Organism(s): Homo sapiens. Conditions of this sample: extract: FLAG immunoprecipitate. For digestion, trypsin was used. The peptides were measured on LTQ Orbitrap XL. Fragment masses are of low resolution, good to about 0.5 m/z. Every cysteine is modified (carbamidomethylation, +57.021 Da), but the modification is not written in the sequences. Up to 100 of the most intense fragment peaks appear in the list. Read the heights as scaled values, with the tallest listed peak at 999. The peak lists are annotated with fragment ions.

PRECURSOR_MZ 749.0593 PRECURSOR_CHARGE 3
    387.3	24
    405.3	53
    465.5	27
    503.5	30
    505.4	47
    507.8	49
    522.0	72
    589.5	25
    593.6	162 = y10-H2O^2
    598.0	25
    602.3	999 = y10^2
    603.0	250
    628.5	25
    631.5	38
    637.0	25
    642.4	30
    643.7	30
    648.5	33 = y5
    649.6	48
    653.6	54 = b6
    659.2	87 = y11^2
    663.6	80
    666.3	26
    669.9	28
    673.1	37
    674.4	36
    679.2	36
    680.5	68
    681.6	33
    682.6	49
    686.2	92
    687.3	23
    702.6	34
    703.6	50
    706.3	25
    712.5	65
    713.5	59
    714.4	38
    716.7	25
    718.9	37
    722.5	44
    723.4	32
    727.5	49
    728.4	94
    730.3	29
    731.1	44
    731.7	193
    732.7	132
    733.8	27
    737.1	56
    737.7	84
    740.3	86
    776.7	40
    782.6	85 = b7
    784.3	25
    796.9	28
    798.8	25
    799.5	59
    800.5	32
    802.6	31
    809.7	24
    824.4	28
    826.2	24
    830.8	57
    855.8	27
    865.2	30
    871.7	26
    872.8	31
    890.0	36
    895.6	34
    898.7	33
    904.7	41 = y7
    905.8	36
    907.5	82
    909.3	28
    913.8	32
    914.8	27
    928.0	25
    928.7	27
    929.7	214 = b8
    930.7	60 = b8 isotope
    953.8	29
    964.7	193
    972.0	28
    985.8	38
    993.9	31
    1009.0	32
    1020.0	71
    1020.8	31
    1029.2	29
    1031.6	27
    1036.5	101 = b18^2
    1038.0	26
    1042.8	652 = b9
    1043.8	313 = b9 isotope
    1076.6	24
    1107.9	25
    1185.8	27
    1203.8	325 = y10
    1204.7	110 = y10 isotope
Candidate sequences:
1. VIQKALEFIPSDQQNEMVR - 0.99
Modifications: none
Molecular formula: C98H161N27O31S
Monoisotopic mass: 2244.1573 Da
Intensity explained: 45%
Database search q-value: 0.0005
Precursor neutral mass: 2244.156 Da
Residues whose order the peaks leave open: V1-L6, P10-D12, N15-V18